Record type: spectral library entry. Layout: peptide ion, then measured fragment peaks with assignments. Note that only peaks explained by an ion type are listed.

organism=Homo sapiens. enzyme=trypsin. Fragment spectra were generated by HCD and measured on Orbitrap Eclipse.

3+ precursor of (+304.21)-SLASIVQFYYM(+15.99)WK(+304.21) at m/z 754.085
120.081 448 imm F
136.075 410 imm Y
159.091 84 imm W
201.123 63 internal-SI
228.134 148 internal-VQ
305.214 198 cleaved tag
392.247 75 b1
451.320 496 y1
505.331 167 b2
576.367 387 b3
637.399 495 y2
645.389 662 b4-H2O
663.400 999 b4
720.438 222 y3-CH4SO
748.489 169 a5
758.473 312 b5-H2O
776.484 983 b5
784.437 87 y3
875.553 424 b6
883.501 137 y4-CH4SO
975.611 65 a7
1003.611 279 b7
1046.561 71 y5-CH4SO
1193.626 77 y6-CH4SO
Confidence in the match: 0.99

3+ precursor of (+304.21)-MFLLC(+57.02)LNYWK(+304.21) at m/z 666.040
120.081 259 imm F
136.075 307 imm Y
159.091 179 imm W
228.134 32 internal-LN
246.127 162 internal-LC(+57.02)-CO
274.121 86 internal-LC(+57.02)
305.214 191 cleaved tag
310.690 34 y2-NH3++
388.164 60 internal-C(+57.02)LN
408.260 69 a1
436.255 309 b1
451.320 783 y1
555.328 77 a2
583.323 759 b2
637.399 381 y2
668.414 119 a3
696.407 999 b3
781.497 86 a4
800.465 81 y3
809.492 517 b4
914.504 65 y4
941.528 77 a5
969.521 195 b5
1082.610 46 b6
Confidence in the match: 0.99

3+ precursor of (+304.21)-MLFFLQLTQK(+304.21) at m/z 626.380
120.081 592 imm F
187.144 21 internal-LT-CO
197.128 300 internal-LT-H2O
214.155 49 internal-LQ-CO
215.139 25 internal-LT
233.165 55 internal-LF-CO
242.150 92 internal-LQ
261.160 39 internal-LF
281.679 30 y2-NH3++
305.214 125 cleaved tag
325.187 18 internal-QLT-H2O
343.197 21 internal-QLT
408.260 57 a1
436.255 283 b1
451.320 466 y1
521.344 70 a2
549.339 484 b2
561.370 28 y2-H2O
562.352 109 y2-NH3
579.379 170 y2
663.403 17 y3-NH3
668.412 128 a3
680.426 253 y3
696.408 999 b3
775.499 18 y4-H2O
793.510 70 y4
815.481 195 a4
843.476 735 b4
921.572 18 y5
928.566 24 a5
956.559 131 b5
1084.617 65 b6
Confidence in the match: 0.99

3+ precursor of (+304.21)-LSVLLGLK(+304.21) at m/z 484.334
305.214 115 cleaved tag
390.304 99 a1
418.299 332 b1
451.320 762 y1
487.319 194 b2-H2O
505.331 905 b2
576.406 232 a3
586.389 315 b3-H2O
604.399 999 b3
621.426 485 y3
717.483 631 b4
Confidence in the match: 0.95